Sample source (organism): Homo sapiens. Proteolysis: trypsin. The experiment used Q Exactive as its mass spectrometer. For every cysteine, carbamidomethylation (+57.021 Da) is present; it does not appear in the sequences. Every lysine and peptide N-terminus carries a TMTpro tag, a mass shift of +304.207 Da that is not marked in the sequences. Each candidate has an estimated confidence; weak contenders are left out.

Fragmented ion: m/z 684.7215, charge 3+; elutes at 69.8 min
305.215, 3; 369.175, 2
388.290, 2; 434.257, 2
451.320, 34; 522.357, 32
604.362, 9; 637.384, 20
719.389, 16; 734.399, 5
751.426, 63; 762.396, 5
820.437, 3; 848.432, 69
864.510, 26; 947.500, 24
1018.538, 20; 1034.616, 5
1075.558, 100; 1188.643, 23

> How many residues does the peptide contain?
It has 14 residues.

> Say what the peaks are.
m/z 451.320: y1 +K
m/z 522.357: y2 +A
m/z 637.384: y3 +D
m/z 751.426: y4 +N
m/z 864.510: y5 +I
m/z 1034.616: y7 +GI
m/z 434.257: b1 +E
m/z 604.362: b3 +GL
m/z 719.389: b4 +D
m/z 848.432: b5 +E
m/z 947.500: b6 +V
m/z 1018.538: b7 +A
m/z 1075.558: b8 +G
m/z 1188.643: b9 +I
m/z 734.399: y4-NH3
m/z 820.437: a5
m/z 305.215: cleaved tag

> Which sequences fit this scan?
EGLDEVAGIINDAK
Match confidence: firm